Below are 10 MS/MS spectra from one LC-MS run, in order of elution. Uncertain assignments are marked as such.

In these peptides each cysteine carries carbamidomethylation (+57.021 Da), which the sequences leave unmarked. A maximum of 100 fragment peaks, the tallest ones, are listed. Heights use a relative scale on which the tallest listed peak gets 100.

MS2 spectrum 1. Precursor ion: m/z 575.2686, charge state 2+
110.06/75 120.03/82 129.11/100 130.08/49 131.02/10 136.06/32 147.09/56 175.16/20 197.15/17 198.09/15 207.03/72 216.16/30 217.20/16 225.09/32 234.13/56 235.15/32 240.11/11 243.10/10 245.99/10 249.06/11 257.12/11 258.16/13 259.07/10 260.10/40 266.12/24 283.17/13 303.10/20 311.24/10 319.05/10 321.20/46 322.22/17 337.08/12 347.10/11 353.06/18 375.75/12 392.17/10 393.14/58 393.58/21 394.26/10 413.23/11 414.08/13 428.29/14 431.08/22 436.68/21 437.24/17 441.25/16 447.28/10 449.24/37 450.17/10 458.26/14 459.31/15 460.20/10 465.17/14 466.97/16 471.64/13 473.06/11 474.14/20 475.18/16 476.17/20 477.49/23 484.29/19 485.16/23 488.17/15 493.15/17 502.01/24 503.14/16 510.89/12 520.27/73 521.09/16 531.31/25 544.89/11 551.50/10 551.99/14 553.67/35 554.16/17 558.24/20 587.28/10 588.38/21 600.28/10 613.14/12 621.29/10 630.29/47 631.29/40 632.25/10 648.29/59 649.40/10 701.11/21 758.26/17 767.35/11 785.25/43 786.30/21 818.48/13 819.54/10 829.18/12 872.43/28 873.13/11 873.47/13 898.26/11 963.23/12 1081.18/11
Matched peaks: 110.06: imm H | 120.03: imm F | 129.11: y1-H2O | 131.02: b1 | 147.09: y1 | 216.16: y2-H2O or y5-H2O(2+) | 225.09: y5(2+) | 234.13: y2 | 260.10: b2-H2O | 321.20: y3 | 337.08: a3 | 347.10: b3-H2O | 392.17: y4 | 393.14: y8(2+) | 436.68: y9(2+) | 449.24: y5 | 450.17: y5+i | 520.27: y6 | 521.09: y6+i | 630.29: b5 | 648.29: y7 | 649.40: y7+i | 758.26: b7 | 767.35: y8-H2O | 785.25: y8 | 786.30: y8+i | 872.43: y9
Proposed sequence: (carb)-SFSHQAGASSK (0.90)
Error: +1.4 ppm; Protein: Small ribosomal subunit protein uS7 (rpsG, P02359)

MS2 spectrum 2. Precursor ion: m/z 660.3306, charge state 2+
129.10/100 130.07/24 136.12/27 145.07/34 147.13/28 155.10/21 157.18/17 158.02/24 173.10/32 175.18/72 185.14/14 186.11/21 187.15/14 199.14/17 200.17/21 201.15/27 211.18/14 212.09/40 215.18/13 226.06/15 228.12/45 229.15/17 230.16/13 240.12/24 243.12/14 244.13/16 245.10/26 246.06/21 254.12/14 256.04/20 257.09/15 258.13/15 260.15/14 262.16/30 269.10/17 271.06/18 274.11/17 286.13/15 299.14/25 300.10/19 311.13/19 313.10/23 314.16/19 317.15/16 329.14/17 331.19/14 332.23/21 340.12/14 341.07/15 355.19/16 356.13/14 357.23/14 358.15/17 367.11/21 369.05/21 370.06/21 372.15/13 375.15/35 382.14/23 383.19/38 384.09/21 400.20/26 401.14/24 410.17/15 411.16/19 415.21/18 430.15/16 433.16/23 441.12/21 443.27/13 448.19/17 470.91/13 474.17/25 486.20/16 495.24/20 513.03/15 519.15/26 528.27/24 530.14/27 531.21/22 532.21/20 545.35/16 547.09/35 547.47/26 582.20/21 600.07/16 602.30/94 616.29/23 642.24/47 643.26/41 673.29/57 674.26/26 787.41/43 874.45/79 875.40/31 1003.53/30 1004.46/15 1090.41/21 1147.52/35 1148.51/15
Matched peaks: 145.07: a2 | 155.10: b2-H2O | 158.02: y1-NH3 | 173.10: b2 | 175.18: y1 | 212.09: b3-H2O | 244.13: y2-H2O | 245.10: y2-NH3 | 262.16: y2 | 299.14: b4-H2O | 317.15: b4 | 358.15: y3-NH3 | 375.15: y3 | 474.17: y4 | 528.27: y5-NH3 | 545.35: y5 | 602.30: y6 | 673.29: y7 | 674.26: y7+i | 787.41: y8 | 874.45: y9 | 875.40: y9+i | 1003.53: y10 | 1004.46: y10+i | 1090.41: y11 | 1147.52: y12 | 1148.51: y12+i
Proposed sequence: ATGSESNAGAVISR (0.99)
Error: -0.8 ppm; Protein: NADPH-dependent aldehyde reductase YqhD (yqhD, Q46856)

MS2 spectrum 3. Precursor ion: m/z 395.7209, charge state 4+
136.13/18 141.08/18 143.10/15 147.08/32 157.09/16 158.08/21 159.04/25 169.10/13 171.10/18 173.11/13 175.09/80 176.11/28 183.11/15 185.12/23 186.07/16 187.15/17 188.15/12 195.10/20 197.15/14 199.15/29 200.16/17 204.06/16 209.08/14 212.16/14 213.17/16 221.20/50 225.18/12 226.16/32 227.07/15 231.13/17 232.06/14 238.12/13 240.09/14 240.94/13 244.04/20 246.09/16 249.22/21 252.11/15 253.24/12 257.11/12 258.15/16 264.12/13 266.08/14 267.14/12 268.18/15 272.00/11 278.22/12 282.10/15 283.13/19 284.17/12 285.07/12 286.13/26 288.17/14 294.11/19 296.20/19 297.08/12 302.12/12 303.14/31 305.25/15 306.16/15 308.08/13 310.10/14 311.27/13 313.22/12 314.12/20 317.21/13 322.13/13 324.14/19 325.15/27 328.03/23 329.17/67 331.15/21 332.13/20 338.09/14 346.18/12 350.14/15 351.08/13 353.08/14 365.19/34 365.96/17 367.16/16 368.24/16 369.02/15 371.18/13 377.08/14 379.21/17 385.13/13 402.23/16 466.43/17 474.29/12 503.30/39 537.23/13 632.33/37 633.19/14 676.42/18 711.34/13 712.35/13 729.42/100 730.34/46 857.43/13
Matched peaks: no assignments
Proposed sequence: not identified

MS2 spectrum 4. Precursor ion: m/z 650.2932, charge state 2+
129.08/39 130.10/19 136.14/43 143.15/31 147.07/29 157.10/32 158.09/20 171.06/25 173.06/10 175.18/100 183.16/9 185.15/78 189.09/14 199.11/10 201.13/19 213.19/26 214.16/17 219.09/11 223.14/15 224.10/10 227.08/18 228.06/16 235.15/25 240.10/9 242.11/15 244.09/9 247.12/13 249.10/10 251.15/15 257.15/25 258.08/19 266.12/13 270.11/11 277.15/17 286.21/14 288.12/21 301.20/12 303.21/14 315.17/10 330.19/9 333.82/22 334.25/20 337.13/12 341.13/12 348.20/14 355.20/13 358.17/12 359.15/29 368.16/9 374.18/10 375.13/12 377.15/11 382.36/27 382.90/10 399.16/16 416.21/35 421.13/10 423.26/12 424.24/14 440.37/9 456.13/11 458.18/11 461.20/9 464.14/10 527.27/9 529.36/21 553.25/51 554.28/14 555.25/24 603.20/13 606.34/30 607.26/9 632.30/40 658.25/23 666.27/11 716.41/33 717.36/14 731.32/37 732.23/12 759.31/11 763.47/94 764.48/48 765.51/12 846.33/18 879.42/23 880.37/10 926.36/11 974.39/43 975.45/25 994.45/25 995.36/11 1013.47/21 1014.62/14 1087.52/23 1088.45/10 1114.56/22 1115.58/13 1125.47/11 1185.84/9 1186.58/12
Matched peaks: 136.14: imm Y | 147.07: a2 | 157.10: b2-H2O or y1-H2O | 175.18: y1 or b2 | 270.11: y2-H2O | 288.12: y2 or b3-H2O | 416.21: y3 | 421.13: b4 | 440.37: y6(2+) | 553.25: y4 | 554.28: y4+i | 716.41: y5 | 717.36: y5+i | 879.42: y6 | 880.37: y6+i | 994.45: y7 | 1125.47: y8 or b9
Proposed sequence: SSMDYYHQLR (0.99)
Error: +0.4 ppm; Protein: Bifunctional aspartokinase/homoserine dehydrogenase 1 (thrA, P00561)

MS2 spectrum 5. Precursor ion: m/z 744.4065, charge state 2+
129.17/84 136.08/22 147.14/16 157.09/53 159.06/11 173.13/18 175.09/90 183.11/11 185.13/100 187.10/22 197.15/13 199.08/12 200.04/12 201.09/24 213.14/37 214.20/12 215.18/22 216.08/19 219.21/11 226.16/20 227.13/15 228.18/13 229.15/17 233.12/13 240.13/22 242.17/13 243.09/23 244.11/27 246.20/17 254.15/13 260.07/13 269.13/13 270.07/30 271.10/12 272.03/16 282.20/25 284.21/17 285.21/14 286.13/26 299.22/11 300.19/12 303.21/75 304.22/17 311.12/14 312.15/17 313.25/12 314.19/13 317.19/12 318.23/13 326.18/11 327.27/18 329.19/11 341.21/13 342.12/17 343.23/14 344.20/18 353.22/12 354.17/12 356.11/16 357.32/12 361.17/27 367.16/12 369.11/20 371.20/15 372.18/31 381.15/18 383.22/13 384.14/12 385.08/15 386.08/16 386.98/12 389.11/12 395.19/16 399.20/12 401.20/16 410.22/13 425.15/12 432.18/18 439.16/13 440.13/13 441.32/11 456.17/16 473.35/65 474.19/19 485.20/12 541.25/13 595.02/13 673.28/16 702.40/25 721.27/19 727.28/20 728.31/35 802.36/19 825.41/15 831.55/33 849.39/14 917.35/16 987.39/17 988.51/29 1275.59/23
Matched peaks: 157.09: y1-H2O | 175.09: y1 | 185.13: a2 | 213.14: b2 | 282.20: b3-H2O | 286.13: y2-H2O | 300.19: b3 | 361.17: y3 | 369.11: b4-H2O | 432.18: y4 | 595.02: y11(2+) | 802.36: y7 | 917.35: y8 | 988.51: y9 | 1275.59: y12
Proposed sequence: VLSSIADKLQ(deam)AGER (0.55)

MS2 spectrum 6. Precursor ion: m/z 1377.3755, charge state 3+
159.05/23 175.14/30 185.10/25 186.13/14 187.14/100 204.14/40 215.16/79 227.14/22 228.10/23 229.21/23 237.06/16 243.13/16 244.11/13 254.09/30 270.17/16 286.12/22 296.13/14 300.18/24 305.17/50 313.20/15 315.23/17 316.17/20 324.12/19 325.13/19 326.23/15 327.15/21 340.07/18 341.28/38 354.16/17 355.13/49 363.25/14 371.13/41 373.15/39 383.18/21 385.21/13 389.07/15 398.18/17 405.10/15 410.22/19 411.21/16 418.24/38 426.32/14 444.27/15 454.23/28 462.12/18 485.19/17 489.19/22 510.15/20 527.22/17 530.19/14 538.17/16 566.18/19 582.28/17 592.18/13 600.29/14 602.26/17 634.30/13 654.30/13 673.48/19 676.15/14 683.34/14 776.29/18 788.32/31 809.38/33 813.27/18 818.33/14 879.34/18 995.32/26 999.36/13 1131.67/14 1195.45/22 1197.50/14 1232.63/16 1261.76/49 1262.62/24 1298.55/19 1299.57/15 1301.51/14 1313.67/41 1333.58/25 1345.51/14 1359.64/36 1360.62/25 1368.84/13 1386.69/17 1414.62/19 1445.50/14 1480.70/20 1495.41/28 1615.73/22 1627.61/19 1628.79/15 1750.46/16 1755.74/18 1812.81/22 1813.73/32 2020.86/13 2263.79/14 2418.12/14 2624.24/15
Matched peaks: 159.05: imm W | 187.14: a2 | 204.14: y2 | 215.16: b2 | 286.12: b3 | 305.17: y3 | 355.13: b4-H2O | 373.15: b4 | 418.24: y4 | 444.27: a5 | 454.23: b5-H2O | 489.19: y5 | 582.28: b6-H2O | 600.29: b6 | 602.26: y6 | 673.48: y7 | 683.34: b7-H2O | 788.32: y8 | 1359.64: b25-H2O(2+) | 1368.84: b25(2+) | 1414.62: y26(2+) or b13 | 1480.70: y14 | 1812.81: b17
Proposed sequence: TLASVQTLDESRLPEGDVTVDVHWSSLNYKDALAITGK at M+1 (0.90)
Protein: Probable acrylyl-CoA reductase AcuI (acuI, P26646)

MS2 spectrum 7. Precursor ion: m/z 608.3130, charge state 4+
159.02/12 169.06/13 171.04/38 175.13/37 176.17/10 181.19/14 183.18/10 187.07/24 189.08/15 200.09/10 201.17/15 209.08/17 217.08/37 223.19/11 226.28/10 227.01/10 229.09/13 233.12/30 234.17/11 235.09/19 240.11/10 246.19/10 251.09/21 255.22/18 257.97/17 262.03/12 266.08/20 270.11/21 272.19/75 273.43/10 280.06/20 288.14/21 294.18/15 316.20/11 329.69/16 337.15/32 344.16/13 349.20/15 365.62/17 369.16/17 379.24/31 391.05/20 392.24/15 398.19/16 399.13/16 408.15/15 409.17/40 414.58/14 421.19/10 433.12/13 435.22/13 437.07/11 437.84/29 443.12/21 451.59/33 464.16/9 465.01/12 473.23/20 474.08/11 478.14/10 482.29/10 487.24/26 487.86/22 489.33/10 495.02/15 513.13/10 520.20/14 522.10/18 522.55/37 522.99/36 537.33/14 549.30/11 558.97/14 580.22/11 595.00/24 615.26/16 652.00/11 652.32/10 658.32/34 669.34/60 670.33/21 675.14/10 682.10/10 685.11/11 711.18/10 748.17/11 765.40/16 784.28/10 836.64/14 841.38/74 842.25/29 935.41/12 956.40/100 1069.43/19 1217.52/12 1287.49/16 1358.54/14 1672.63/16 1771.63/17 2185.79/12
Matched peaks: 171.04: b2 | 175.13: y1 | 240.11: b3-H2O | 257.97: b3 | 272.19: y2 | 369.16: b4-H2O | 409.17: y3 | 421.19: y7(2+) | 652.32: y5-NH3 | 669.34: y5 | 670.33: y5+i | 784.28: y6 | 841.38: y7 | 842.25: y7+i | 935.41: b9 | 956.40: y8 | 1069.43: y9 | 1287.49: y11 | 1358.54: y12
Proposed sequence: VASEVAHQLHAAFLDGDFLHPR (0.99)
Error: -0.5 ppm; Protein: Thermoresistant gluconokinase (gntK, P46859)

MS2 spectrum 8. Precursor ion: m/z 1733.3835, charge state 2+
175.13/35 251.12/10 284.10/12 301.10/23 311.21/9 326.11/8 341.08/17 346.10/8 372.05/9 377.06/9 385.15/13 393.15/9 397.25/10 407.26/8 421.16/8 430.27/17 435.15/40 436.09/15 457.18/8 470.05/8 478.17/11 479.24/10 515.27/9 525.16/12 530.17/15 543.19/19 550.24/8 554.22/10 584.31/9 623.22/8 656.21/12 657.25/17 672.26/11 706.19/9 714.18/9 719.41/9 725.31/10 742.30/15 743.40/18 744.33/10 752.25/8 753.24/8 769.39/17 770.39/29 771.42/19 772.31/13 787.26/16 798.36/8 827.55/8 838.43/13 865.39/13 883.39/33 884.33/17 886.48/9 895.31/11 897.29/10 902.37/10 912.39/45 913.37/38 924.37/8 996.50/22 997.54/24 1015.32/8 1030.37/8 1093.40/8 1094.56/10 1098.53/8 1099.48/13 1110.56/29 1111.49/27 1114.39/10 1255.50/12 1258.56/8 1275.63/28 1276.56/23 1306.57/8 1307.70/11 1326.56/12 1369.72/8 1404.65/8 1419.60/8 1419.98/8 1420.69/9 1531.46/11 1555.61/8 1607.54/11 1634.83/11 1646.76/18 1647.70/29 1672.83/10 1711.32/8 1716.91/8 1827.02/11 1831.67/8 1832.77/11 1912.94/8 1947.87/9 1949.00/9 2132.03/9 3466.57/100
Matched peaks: 175.13: y1 | 341.08: b3 | 435.15: y3 | 436.09: y3+i | 550.24: y4 | 742.30: a6 | 752.25: b6-H2O | 753.24: b6-NH3 | 770.39: b6 | 771.42: b6+i | 827.55: y15-H2O(2+) | 865.39: b7-H2O | 883.39: b7 | 884.33: b7+i | 895.31: y7-NH3 | 912.39: y7 | 996.50: b8 | 1093.40: b9-NH3 | 1098.53: y9 | 1110.56: b9 | 1306.57: b11 | 1419.60: b12 | 1831.67: y16
Proposed sequence: LVKEYHLLNPVIVDCTSSQAVADQYADFLR at M+1 (0.70) / LVKEYHLLNPVIVDCTSSQ(deam)AVADQYADFLR (0.20) / LVKEYHLLN(deam)PVIVDCTSSQAVADQYADFLR (0.05)
Protein: Bifunctional aspartokinase/homoserine dehydrogenase 1 (thrA, P00561)

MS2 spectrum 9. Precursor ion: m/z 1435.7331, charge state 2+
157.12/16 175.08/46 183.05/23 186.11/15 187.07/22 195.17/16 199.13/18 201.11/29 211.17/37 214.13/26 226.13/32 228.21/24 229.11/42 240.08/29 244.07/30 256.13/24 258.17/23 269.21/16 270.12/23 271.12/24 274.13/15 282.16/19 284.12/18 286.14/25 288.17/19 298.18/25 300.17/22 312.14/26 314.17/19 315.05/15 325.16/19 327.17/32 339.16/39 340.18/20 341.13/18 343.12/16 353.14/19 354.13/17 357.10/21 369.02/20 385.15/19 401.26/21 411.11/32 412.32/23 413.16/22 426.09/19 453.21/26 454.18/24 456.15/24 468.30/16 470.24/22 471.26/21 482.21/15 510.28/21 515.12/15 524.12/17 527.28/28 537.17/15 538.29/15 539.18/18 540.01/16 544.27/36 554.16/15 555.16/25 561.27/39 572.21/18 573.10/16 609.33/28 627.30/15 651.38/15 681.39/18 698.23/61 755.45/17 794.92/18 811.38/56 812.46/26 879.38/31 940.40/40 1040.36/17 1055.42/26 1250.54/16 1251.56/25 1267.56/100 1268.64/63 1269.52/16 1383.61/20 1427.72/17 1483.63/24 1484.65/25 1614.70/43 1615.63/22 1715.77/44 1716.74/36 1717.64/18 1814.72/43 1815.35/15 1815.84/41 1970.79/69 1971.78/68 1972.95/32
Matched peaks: 157.12: b2 or y1-H2O | 175.08: y1 | 228.21: a3 | 256.13: b3 | 270.12: y2-H2O | 271.12: y2-NH3 | 288.17: y2 | 357.10: a4 | 385.15: b4 | 401.26: y3 | 555.16: b6-H2O | 561.27: y4 | 698.23: y5 | 811.38: y6 | 812.46: y6+i | 940.40: y7 | 1055.42: b11 | 1250.54: y10-NH3 | 1267.56: y10 | 1268.64: y10+i | 1483.63: y12 | 1484.65: y12+i | 1614.70: y13 | 1615.63: y13+i | 1715.77: y14 | 1814.72: y15 | 1970.79: y17 | 1971.78: y17+i
Proposed sequence: GVVETSLNVGVVTMTDNNVEIHCLIR at M+1 (0.98)
Protein: Cytosol non-specific dipeptidase (pepD, P15288)

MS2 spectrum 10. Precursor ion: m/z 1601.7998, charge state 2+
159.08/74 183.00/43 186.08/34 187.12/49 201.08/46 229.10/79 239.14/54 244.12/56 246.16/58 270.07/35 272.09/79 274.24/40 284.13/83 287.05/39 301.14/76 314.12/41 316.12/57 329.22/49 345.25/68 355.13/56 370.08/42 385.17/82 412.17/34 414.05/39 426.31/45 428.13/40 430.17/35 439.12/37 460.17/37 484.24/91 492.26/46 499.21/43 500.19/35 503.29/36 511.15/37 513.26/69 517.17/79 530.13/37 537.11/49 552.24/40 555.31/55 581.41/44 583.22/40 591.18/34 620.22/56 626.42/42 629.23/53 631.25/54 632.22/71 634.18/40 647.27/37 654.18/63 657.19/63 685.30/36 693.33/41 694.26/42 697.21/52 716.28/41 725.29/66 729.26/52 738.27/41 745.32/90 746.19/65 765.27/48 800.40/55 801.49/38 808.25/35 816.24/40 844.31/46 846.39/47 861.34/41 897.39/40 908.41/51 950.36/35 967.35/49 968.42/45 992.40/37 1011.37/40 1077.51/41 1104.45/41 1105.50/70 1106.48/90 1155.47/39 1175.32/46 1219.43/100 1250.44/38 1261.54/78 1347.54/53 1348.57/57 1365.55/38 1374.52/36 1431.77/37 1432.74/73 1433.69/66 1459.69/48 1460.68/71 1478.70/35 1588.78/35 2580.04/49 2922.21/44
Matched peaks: 246.16: y2 | 345.25: y3 | 492.26: y4 | 693.33: y6 | 745.32: b7 | 844.31: b8 | 950.36: y8 | 992.40: y18(2+) | 1104.45: b10 | 1459.69: b14 | 1478.70: y26(2+) or b27(2+)
Proposed sequence: SASDIRDVFINAGIKGEEYDAAWNSFVVK at M+1 (0.50) / SASDIRDVFIN(deam)AGIKGEEYDAAWNSFVVK (0.25)

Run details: The sample is from Escherichia coli. The proteins underwent trypsin digestion. Recorded on Orbitrap Fusion Lumos. MS2 resolution: low (0.5 m/z tolerance).